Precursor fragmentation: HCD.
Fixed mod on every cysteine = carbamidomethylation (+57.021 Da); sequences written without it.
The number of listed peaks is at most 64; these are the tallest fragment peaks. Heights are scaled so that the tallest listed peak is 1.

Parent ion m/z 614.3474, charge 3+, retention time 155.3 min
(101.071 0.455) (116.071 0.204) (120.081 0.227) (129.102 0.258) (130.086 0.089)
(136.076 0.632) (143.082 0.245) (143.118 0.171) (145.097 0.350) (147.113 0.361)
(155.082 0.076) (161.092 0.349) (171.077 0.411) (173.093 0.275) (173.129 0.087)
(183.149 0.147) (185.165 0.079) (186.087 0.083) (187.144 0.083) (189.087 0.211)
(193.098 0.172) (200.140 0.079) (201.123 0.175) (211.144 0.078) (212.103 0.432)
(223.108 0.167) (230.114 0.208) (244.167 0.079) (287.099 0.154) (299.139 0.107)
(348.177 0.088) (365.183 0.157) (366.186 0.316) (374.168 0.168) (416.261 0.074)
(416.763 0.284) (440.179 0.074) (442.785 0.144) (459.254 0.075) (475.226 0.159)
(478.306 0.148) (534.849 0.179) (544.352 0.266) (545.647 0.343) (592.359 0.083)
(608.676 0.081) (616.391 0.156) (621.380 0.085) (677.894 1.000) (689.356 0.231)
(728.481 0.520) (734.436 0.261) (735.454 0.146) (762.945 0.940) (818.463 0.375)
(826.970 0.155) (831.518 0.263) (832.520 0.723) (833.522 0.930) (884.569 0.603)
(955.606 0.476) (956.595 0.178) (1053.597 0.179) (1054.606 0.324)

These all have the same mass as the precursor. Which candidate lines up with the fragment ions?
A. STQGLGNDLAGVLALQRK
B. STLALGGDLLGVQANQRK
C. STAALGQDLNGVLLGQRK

Candidate A: STQGLGNDLAGVLALQRK.

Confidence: 99%
Peak identities:
101.071: Imm-Q
129.102: y1-H2O
130.086: y1-NH3
147.113: y1
161.092: a2
171.077: b2-H2O
186.087: int QG
189.087: b2
212.103: int TQ-H2O
230.114: int TQ
287.099: int GND
299.139: b3-H2O
374.168: b4
442.785: y8 2+
478.306: y9 2+
534.849: y10 2+
544.352: y4
592.359: y11 2+
608.676: precursor-NH3 3+
677.894: y13 2+
728.481: y6
734.436: y14 2+
762.945: y15 2+
818.463: y16-NH3 2+
826.970: y16 2+
884.569: y8
955.606: y9